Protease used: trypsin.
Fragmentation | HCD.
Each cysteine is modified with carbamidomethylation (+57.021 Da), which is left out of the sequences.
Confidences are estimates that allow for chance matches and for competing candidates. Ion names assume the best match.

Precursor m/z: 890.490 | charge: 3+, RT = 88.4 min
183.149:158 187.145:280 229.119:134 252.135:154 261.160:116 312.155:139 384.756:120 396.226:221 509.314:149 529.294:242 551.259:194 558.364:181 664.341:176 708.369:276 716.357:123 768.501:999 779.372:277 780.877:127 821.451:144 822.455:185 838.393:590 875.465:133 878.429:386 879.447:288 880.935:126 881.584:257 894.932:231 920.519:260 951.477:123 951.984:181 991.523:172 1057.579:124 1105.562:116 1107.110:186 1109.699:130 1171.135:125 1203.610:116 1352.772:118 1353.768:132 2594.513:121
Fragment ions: 187.145 is y3^2+ +ILK | 558.364 is y5 +GQ | 768.501 is y7 +PL | 384.756 is y7^2+ | 881.584 is y8 +L | 1109.699 is y10 +DI | 1352.772 is y12 +NE | 875.465 is y15^2+ +HME | 708.369 is b6 | 821.451 is b7 +L | 920.519 is b8 +V | 1057.579 is b9 +H | 529.294 is b9^2+ | 716.357 is b12^2+ +MEN | 780.877 is b13^2+ +E | 838.393 is b14^2+ +D | 894.932 is b15^2+ +I | 951.477 is b16^2+ +L | 312.155 is b3-H2O | 229.119 is internal DI | 396.226 is internal PLGQ | 951.984 is b16^2+ isotope | 1353.768 is y12 isotope
Sequence: N[+0.9840]TIQHILVHMENEDILPLGQILK
Confidence in the match: tentative
Alternative assignments: NTIQ[+0.9840]HILVHMENEDILPLGQILK, doubtful
The site of the modification is ambiguous.
Observed mass: 2668.448 Da